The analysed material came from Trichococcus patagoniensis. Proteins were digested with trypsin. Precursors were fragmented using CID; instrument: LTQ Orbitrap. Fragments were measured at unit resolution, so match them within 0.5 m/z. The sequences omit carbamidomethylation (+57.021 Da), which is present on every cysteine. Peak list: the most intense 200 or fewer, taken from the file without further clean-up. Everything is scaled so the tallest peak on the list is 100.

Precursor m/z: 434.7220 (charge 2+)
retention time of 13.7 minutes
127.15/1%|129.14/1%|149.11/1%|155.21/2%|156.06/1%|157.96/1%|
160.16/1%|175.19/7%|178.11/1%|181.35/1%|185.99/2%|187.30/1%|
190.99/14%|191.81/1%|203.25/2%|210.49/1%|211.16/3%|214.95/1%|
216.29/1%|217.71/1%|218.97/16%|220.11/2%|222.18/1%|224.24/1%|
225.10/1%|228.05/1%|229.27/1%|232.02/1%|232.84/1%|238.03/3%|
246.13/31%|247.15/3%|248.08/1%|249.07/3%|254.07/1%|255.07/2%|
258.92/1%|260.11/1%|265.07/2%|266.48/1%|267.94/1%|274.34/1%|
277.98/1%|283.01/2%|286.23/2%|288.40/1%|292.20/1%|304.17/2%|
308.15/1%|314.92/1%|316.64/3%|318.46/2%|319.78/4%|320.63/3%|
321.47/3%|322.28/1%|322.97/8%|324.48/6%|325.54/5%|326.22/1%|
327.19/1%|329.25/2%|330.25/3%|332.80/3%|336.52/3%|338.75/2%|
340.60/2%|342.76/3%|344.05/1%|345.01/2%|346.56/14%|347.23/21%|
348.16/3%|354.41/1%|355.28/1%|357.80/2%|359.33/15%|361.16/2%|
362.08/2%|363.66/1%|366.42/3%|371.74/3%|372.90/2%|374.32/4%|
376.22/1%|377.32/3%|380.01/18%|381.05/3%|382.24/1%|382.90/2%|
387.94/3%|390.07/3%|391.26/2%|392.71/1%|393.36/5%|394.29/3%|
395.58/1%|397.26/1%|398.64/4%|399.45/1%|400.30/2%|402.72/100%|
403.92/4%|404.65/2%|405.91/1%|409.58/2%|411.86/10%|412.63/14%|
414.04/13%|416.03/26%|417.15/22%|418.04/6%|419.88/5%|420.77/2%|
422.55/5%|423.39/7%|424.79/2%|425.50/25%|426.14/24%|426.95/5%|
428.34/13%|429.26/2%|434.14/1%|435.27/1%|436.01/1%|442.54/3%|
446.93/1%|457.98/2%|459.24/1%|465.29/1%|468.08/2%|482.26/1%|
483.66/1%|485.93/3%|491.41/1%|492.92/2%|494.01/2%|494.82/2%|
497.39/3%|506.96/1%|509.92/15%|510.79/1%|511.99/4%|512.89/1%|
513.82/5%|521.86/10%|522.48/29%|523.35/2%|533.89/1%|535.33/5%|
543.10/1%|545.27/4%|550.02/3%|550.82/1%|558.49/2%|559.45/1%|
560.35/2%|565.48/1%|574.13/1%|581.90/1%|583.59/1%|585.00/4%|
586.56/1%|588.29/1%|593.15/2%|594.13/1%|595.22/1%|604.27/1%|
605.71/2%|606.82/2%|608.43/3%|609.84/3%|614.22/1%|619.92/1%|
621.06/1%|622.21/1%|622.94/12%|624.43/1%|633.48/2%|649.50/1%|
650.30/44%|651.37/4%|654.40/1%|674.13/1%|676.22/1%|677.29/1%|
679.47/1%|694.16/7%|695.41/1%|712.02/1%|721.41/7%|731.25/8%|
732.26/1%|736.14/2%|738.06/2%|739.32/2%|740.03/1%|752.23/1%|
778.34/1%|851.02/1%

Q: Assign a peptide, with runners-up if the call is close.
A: M[+15.9949]AQYLAR, 99%

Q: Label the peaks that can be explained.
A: y1 175.19 | a2 190.99 | b2 218.97 | y2 246.13 | b3 347.23 | y3 359.33 | parent-H2O++ 425.50 | b4 509.92 | b4 13C 510.79 | y4 522.48 | y4 13C 523.35 | y5 650.30 | y5 13C 651.37 | b6 694.16 | y6 721.41

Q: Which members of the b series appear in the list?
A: b2, b3, b4 and b6.

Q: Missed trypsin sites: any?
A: Missed sites: 0.

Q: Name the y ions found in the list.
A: y1, y2, y3, y4, y5 and y6.

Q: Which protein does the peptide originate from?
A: DNA polymerase III PolC-type (polC, A0A2T5IK89), residues 175 to 181.